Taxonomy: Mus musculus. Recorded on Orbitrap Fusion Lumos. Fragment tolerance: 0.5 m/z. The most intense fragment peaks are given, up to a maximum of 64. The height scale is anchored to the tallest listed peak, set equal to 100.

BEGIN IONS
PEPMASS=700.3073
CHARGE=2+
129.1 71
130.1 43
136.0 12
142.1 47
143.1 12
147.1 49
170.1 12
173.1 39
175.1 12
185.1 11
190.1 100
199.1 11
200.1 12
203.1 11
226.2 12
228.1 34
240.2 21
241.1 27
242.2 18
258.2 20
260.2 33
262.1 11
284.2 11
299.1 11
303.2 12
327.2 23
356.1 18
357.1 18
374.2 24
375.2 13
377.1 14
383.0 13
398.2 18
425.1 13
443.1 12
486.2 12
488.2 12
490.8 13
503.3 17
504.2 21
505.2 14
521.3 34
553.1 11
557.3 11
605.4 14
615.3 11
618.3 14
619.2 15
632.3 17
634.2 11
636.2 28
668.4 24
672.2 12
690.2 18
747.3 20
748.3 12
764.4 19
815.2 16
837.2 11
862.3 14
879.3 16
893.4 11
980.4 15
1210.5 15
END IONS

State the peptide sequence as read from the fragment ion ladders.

The precursor is at m/z 700.3073, its charge is 2+, and its neutral mass is 1398.600 Da.

y ladder (C-terminus first), start = water + proton (19.018):
y1 147.1: +128.1 = K/Q
y2 260.2: +113.1 = L/I
y3 374.2: +114.0 = N
y4 521.3: +147.1 = F
y6 764.4: +243.1 = a gap that fits D + K/Q, or E + N, or G + W, or R + S (order open)
y7 893.4: +129.0 = E
y8 980.4: +87.0 = S
y10 1210.5: +230.1 = a gap that fits D + D, or E + T, or M + V (order open)
Going from the last y ion to the whole peptide (MH+): 189.1 = a gap that this step does not resolve

In the b series, reading runs from the N-terminus and begins at a proton (1.007):
b 190.1: +189.1 = a gap that this step does not resolve
b 879.3: +689.2 = a gap that this step does not resolve

So far the sequence reads [gap 189.1][gap 230.1]SE[gap 243.1]FNL(K/Q), with masses in place of the unread parts. Leu and Ile weigh the same, so both are written L.

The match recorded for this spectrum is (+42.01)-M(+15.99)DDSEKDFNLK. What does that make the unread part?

189.1 = (+42.01)-M(+15.99) (calculated 189.046)
230.1 = DD (calculated 230.054)
243.1 = KD (calculated 243.122)
Total: 1398.597 Da calculated, 1398.600 Da from the precursor.

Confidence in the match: near certain, 99%
Peak identities: 147.1 y1+; 260.2 y2+; 374.2 y3+; 521.3 y4+; 764.4 y6+; 893.4 y7+; 980.4 y8+; 490.8 y8++; 1210.5 y10+; 190.1 b1+; 879.3 b7+; 129.1 y1-H2O+; 356.1 y3-H2O+; 503.3 y4-H2O+; 504.2 y4-NH3+; 747.3 b6-NH3+; 862.3 b7-NH3+; 636.2 y5+ or b5+; 748.3 b6-NH3+ iso1